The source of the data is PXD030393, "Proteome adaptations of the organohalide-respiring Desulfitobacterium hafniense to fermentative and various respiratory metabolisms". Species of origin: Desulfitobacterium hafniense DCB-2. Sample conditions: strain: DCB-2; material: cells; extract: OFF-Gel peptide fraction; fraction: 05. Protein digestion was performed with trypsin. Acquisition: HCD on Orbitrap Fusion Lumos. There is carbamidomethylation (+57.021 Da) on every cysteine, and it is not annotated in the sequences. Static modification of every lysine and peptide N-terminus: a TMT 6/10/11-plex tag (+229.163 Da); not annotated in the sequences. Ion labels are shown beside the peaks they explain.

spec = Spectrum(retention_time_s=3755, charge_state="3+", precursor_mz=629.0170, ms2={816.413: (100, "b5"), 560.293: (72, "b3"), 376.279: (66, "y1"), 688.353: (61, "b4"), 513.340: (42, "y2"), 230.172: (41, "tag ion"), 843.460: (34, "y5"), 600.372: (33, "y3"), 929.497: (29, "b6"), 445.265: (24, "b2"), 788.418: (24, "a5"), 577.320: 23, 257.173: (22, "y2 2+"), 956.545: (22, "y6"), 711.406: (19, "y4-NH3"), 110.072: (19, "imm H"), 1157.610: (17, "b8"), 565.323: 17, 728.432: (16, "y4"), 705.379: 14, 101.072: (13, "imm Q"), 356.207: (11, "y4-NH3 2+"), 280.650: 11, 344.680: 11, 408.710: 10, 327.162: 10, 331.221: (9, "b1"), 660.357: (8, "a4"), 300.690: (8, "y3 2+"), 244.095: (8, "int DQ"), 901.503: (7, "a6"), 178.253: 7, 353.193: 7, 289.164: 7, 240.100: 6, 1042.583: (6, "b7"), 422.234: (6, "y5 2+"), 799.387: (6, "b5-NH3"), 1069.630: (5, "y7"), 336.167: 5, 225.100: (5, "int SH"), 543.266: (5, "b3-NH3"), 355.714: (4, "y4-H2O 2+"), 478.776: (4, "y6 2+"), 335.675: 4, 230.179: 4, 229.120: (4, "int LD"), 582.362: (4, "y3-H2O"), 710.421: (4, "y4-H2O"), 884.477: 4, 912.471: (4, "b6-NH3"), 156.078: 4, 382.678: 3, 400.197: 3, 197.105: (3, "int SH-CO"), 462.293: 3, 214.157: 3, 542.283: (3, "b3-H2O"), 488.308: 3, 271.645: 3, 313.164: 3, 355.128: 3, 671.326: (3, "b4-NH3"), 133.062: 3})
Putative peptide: TNDQQILDQSHK
Conf.: 0.99
Alternative assignments: -
Calculated mass: 1884.0107 Da; Precursor mass error: +9.8 ppm; Explained intensity: 82%; Bonds covered: 11 of 11; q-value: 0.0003; From protein: Glyceraldehyde-3-phosphate dehydrogenase (Dhaf_2781, B8FX86); Position in protein: 182-193; Taxon: Desulfitobacterium hafniense; Observed mass: 1884.029 Da; Cleavage: one end was not made by the enzyme; Residues the ladder does not order: none